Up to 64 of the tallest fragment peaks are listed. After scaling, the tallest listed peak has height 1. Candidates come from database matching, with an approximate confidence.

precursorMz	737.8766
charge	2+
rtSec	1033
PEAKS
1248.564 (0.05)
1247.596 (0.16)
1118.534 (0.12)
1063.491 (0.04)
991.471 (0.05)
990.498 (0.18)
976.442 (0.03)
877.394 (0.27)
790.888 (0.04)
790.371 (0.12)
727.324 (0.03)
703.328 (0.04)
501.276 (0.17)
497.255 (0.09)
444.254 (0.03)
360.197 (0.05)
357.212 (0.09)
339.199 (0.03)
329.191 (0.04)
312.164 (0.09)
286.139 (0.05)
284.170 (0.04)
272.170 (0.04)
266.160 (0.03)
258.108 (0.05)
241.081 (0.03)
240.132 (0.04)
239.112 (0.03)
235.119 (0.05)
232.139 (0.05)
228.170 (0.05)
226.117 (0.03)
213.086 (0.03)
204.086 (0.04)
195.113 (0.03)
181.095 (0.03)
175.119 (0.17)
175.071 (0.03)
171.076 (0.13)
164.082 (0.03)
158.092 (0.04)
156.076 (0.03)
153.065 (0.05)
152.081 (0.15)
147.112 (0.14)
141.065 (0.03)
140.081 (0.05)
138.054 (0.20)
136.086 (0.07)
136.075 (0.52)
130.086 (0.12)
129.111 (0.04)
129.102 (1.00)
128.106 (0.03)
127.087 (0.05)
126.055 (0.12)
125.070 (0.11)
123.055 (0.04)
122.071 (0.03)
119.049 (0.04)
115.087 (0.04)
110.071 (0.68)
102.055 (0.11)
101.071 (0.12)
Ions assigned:
* 101.071 = imm(Q)
* 102.055 = imm(E)
* 129.111 = imm(R)
* 158.092 = y1-NH3
* 175.119 = y1
* 228.170 = b2
* 272.170 = y2
* 339.199 = b3-H2O
* 357.212 = b3
* 444.254 = y4
* 703.328 = y6
* 790.371 = y7
* 877.394 = y8
* 990.498 = y9
* 1118.534 = y10
* 1247.596 = y11
Best match: VKEQLSSSD[Carbamidomethyl]TAPR, probability 0.35
Precursor neutral mass: 1473.739 Da

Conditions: This one is from Homo sapiens. Pull-down proteins separated by gel; bands excised and in-gel digested; nanoLC (Easy nLC 1000) coupled to Q Exactive, data-dependent acquisition, MS1 resolution 70,000, m/z 300–1600. Proteolytic enzyme: trypsin. Note that the data were acquired on Q Exactive with HCD fragmentation.